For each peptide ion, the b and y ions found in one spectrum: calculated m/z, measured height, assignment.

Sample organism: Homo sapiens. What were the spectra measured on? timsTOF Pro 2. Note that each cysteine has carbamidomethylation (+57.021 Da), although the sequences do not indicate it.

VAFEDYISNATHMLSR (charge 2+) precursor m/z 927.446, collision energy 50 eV
375.235 46 y3
506.276 67 y4
562.251 67 b5
643.334 71 y5
725.314 100 b6
744.382 49 y6
815.419 48 y7
838.398 34 b7
929.462 31 y8
1016.494 37 y9
1110.510 31 b10
1129.578 51 y10
1292.642 30 y11
1407.669 23 y12

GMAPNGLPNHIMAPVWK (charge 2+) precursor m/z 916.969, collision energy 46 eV
333.192 100 y2
528.224 67 b6
529.313 74 y4
600.350 23 y5
641.308 43 b7
731.391 32 y6
844.475 33 y7
981.534 41 y8
1095.577 35 y9
1192.630 24 y10
1305.714 20 y11

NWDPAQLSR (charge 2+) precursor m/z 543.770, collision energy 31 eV
375.235 33 y3
416.156 60 b3
503.294 47 y4
574.331 26 y5
671.383 100 y6
786.410 82 y7

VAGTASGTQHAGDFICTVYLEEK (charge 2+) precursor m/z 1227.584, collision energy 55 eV
518.282 62 y4
681.345 100 y5
773.379 95 b9
910.438 67 b10
981.475 58 b11